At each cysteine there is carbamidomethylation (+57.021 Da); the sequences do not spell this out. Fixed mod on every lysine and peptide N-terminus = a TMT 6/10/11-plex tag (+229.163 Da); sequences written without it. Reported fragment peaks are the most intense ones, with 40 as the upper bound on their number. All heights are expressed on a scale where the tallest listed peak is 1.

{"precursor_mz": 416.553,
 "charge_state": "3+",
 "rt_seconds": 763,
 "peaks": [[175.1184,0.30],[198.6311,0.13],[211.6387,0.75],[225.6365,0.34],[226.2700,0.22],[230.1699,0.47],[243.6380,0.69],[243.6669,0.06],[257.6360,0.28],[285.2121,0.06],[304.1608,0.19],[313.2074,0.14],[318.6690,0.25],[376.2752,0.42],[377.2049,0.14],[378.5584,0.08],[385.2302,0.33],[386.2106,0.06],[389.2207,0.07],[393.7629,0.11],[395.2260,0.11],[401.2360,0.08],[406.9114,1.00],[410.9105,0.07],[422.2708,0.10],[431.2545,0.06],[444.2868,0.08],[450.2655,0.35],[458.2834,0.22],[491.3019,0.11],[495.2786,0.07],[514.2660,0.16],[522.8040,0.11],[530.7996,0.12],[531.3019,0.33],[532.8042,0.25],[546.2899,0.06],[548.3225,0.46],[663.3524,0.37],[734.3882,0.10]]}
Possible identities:
* M(ox)HADGDK	99%
Mods: oxidation on M1
Chemical formula: C46[13C]8H88N12[15N]2O17S
Calculated mass: 1246.6382 Da
Share of listed intensity explained: 34%
Cleavages seen: 6 of 6
Order not fixed by the main ion series: none
Assignments:
230.1699,tag ion
548.3225,y3
376.2752,y1
663.3524,y4
450.2655,b2-CH4SO
531.3019,y3-NH3
257.6360,b2++
514.2660,b2
377.2049,b1
491.3019,y2
734.3882,y5

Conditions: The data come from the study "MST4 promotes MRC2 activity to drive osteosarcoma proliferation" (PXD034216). Organism of origin: Homo sapiens. The sample: strain: SaOS-2; material: osteosarcoma cells; tmt mix: MST4 overexpression and empty vector control, three replicates each. The protein sample was treated with trypsin for digestion. The instrument was Orbitrap Fusion, and the fragmentation method was HCD.